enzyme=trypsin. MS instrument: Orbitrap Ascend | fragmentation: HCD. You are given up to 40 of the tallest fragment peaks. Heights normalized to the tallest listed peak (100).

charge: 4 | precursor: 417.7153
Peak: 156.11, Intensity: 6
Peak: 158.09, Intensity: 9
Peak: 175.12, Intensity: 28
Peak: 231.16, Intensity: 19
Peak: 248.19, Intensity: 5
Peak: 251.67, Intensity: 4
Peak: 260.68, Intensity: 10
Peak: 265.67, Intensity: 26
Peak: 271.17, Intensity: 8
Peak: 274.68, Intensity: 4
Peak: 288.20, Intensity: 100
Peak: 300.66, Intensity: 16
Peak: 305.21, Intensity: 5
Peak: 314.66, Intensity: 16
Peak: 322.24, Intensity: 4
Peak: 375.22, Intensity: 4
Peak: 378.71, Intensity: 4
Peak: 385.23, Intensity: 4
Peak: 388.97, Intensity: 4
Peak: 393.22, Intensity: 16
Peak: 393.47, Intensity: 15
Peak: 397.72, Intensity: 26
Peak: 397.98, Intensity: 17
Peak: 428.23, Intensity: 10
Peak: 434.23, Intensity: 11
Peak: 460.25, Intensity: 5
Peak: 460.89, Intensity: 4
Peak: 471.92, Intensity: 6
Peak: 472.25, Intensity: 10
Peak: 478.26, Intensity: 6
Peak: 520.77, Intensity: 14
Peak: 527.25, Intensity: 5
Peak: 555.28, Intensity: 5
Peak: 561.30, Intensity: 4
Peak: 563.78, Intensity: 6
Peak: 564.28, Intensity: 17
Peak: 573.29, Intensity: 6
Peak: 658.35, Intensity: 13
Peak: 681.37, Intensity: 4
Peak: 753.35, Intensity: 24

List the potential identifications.
[TMTpro]-RS[Phospho]PERPTGDLR
Confidence: 99%

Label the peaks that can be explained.
y1-NH3: 158.09
y1: 175.12
b1++: 231.16
b2-H3PO4++: 265.67
y2-NH3: 271.17
y2: 288.20
cleaved tag: 305.21
b2++: 314.66
b4-H3PO4++: 378.71
p-H3PO4++++: 393.22
p-H3PO4++++ 13C: 393.47
y4: 460.25
b9+++: 460.89
y9++: 520.77
y10-H3PO4++: 555.28
y5: 561.30
y6: 658.35